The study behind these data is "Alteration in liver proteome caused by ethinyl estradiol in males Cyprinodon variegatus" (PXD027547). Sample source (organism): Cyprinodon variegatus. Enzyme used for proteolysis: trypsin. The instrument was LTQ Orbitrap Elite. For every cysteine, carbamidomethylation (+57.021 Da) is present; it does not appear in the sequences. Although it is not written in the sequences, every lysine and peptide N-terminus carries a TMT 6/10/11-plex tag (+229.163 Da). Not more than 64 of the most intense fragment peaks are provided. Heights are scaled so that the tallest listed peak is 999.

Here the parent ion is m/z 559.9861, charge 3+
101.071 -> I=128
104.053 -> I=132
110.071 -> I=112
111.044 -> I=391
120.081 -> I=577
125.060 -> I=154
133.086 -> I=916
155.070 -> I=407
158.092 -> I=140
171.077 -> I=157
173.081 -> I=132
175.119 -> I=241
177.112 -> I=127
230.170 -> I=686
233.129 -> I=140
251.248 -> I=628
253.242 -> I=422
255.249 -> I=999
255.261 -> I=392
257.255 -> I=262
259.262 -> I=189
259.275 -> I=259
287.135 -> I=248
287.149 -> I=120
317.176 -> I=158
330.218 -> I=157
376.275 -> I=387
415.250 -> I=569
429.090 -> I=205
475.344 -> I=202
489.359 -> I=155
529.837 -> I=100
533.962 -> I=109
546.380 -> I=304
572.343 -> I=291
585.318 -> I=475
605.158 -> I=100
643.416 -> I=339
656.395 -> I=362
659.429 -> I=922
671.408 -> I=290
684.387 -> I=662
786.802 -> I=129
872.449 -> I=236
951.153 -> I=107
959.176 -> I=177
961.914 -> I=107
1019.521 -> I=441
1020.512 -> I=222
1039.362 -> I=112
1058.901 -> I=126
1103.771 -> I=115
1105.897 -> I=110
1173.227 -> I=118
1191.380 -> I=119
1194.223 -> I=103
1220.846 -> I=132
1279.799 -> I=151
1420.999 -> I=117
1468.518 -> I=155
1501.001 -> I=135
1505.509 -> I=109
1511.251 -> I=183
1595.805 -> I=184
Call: GQP[Oxidation]GVMGFP[Oxidation]GLK (favoured)
Measured neutral mass: 1676.936 Da
Fragment matches: {"y1": 376.275, "y2": 489.359, "y3": 546.380, "y4": 659.429, "y4^2+": 330.218, "b2": 415.250, "b4": 585.318, "b5": 684.387, "b7": 872.449, "b8": 1019.521, "a5": 656.395, "imm Q": 101.071, "imm M": 104.053, "imm F": 120.081, "intact tag": 230.170}